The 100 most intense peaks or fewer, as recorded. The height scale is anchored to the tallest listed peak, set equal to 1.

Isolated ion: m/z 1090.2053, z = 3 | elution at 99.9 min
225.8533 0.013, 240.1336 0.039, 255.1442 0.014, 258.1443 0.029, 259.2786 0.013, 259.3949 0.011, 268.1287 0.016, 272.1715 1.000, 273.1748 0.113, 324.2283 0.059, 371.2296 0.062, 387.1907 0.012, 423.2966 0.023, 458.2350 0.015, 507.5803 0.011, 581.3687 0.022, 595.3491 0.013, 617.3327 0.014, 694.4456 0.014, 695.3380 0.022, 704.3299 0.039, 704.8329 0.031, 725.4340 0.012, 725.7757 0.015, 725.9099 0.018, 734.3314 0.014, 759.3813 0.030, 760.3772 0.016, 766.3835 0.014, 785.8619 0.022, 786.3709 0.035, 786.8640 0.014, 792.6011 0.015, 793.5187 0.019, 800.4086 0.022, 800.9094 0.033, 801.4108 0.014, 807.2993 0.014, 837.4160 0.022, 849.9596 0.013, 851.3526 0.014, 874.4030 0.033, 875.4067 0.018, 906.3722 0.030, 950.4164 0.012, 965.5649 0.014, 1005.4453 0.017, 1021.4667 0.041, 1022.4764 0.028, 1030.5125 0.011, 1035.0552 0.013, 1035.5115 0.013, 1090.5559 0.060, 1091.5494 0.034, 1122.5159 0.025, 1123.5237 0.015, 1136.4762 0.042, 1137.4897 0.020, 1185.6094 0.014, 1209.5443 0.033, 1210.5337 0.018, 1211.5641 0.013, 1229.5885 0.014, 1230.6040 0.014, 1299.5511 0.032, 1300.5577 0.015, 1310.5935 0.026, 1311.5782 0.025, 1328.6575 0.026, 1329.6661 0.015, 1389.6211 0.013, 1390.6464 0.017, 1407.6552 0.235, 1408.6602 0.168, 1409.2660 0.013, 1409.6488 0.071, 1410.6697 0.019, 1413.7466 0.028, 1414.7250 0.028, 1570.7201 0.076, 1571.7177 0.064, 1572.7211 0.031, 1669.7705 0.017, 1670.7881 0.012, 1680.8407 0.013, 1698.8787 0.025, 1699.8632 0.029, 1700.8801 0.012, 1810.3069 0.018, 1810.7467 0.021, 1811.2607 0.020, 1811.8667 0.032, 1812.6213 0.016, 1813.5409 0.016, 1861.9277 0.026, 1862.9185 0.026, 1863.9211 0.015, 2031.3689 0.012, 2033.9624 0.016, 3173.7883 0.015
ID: EKIPIIVGDYGPMWVYPTSTFDCVVADPR (prob. 99%)
Modifications: none
Precursor error: -1.3 ppm
Bond coverage: 19 of 28
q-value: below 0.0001
Observed mass: 3267.594 Da
Residues whose order the peaks leave open: E1-K2, P4-I5, G8-D9, Y10-M13, C23-V25, P28-R29
Peaks accounted for:
- 240.1336: b2-H2O
- 255.1442: y2-NH3
- 258.1443: b2
- 272.1715: y2
- 273.1748: y2+i
- 324.2283: IPI internal
- 371.2296: b3
- 387.1907: y3
- 423.2966: PIIV internal
- 458.2350: y4
- 581.3687: b5
- 694.4456: b6
- 695.3380: y13-H2O²⁺
- 704.3299: y13²⁺
- 704.8329: y13²⁺+i
- 759.3813: y7
- 785.8619: y14²⁺
- 793.5187: b7
- 800.4086: b14²⁺
- 800.9094: b14²⁺+i
- 801.4108: b14²⁺+2i
- 849.9596: b15²⁺
- 874.4030: y8
- 875.4067: y8+i
- 965.5649: b9
- 1021.4667: y9
- 1022.4764: y9+i
- 1030.5125: b18²⁺
- 1122.5159: y10
- 1123.5237: y10+i
- 1209.5443: y11
- 1310.5935: y12
- 1389.6211: y13-H2O
- 1390.6464: y13-NH3
- 1407.6552: y13
- 1408.6602: y13+i
- 1413.7466: b13
- 1570.7201: y14
- 1571.7177: y14+i
- 1572.7211: y14+2i
- 1669.7705: y15
- 1670.7881: y15+i
- 1698.8787: b15
- 1861.9277: b16
- 1862.9185: b16+i
- 1863.9211: b16+2i

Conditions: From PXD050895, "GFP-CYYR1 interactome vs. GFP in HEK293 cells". The sample comes from Homo sapiens. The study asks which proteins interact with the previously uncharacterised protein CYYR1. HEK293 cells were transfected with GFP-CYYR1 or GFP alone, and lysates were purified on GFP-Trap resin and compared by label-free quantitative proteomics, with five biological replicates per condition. Conditions of this sample: strain: HEK293; material: cell lysate; extract: GFP-Trap affinity pull-down. Protease used: trypsin. Note that the data were acquired on Q Exactive HF-X with HCD fragmentation.